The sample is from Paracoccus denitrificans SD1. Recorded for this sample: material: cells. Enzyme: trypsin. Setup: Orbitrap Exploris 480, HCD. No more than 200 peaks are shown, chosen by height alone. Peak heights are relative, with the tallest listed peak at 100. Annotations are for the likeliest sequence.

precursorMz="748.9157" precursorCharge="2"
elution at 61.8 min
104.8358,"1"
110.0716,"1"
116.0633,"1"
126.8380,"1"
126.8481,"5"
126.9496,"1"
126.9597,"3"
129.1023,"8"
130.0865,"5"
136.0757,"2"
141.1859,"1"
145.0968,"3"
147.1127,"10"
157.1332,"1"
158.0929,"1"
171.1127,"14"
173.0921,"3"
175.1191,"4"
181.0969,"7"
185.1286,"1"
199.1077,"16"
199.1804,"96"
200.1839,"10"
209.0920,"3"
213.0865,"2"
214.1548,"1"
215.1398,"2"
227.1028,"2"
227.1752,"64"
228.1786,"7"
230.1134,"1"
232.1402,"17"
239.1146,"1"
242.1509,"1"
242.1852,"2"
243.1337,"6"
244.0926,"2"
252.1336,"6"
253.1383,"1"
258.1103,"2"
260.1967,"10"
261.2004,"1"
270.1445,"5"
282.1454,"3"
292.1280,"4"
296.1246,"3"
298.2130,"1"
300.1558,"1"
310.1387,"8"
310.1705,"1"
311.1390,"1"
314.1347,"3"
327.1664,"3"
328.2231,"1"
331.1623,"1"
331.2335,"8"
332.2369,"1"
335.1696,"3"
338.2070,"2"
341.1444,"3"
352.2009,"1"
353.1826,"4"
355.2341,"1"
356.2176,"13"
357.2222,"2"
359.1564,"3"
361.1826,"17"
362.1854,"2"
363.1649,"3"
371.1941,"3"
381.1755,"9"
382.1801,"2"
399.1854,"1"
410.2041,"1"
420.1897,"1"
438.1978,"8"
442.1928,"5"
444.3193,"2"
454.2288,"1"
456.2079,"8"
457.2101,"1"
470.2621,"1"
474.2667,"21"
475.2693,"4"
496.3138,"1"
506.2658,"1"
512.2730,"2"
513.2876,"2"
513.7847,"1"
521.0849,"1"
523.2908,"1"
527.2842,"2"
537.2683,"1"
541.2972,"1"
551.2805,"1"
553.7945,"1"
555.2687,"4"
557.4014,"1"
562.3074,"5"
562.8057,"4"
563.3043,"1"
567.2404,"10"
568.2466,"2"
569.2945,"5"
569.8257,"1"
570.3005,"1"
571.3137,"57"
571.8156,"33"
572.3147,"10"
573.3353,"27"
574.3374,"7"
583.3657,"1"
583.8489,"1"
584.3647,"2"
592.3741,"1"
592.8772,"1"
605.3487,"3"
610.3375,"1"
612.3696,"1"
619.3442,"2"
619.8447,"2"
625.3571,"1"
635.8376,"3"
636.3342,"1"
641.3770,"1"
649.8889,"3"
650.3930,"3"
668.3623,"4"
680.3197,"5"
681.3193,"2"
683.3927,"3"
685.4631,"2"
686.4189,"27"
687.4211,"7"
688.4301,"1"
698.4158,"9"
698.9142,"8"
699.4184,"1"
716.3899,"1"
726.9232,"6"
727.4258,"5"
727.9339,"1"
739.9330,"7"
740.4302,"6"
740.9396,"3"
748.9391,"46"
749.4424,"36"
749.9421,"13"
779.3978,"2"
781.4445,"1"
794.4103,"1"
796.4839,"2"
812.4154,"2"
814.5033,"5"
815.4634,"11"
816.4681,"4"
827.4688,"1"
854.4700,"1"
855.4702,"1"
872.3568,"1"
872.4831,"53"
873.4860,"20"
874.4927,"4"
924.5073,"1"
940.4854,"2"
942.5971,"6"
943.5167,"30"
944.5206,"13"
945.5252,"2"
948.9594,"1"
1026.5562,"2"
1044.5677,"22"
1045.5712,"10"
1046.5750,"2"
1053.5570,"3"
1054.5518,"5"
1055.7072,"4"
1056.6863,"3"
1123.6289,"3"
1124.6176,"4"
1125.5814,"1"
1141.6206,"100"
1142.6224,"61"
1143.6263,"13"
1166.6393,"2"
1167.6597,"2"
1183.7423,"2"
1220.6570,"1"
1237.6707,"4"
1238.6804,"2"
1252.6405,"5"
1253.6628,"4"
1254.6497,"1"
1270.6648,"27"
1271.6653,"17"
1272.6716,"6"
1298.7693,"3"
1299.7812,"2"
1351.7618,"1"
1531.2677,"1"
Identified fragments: y1 175.12; y2 232.14; y3 361.18; y4 474.27; y5 573.34; y6 686.42; y7 815.46; y8 872.48; y9 943.52; y10 1044.57; y11 1141.62; y11^2 571.31; y12 1270.66; y12^2 635.84; b2 227.18; b3 356.22; b6 625.36; b9 924.51; y1-NH3 158.09; y8-H2O 854.47; y10-H2O 1026.56; y11-H2O^2 562.31; b3-H2O 338.21; a2 199.18; a3 328.22; int TA-CO 145.10; int TA 173.09; int EP-H2O 209.09; int IE-CO 215.14; int EP 227.10; int TAG 230.11; int IE 243.13; int PTA-H2O 252.13; int AGE 258.11; int PTA 270.14; int GEI-H2O 282.15; int GEI 300.16; int PTAG 327.17; int TAGE 359.16; int AGEI 371.19; int EPTA 399.19; int PTAGE 456.21; int PTAGEI 569.29; a2 M+1 200.18; b2 M+1 228.18; int PTA-H2O M+1 253.14; b3 M+1 357.22; y3 M+1 362.19; int PTAGE M+1 457.21; y4 M+1 475.27; y11-H2O^2 M+1 562.81; y11-H2O^2 M+2 563.30; int PTAGEI M+1 570.30; y11^2 M+1 571.82; y11^2 M+2 572.31; y5 M+1 574.34; y12^2 M+1 636.33; y6 M+1 687.42; y6 M+2 688.43; y7 M+1 816.47; y8-H2O M+1 855.47; y8 M+1 873.49; y8 M+2 874.49; y9 M+1 944.52; y9 M+2 945.53; y10 M+1 1045.57; y10 M+2 1046.58; y11 M+1 1142.62; y11 M+2 1143.63; y12 M+1 1271.67; y12 M+2 1272.67
Interpretation: LIEPTAGEIVIEGR
ID confidence: confident, 99%
Chemical formula: C66H113N17O22 | Error: -5.2 ppm | Intensity explained: 66% | Cleavages seen: 12 of 13 | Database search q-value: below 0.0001 | Precursor neutral mass: 1495.817 Da
Probably co-isolated: TPDQLKEQLLALK, charge 2, m/z 748.94; its peaks: y1 147.11; b2 199.11; y2 260.20; b3 314.13; y3 331.23; b4 442.19; y4 444.32; y5 557.40; y6 685.46; b7 812.42; y7 814.50; y8 942.60; b9 1053.56; b10 1166.64; y10 1183.74; b11 1237.67; y11 1298.77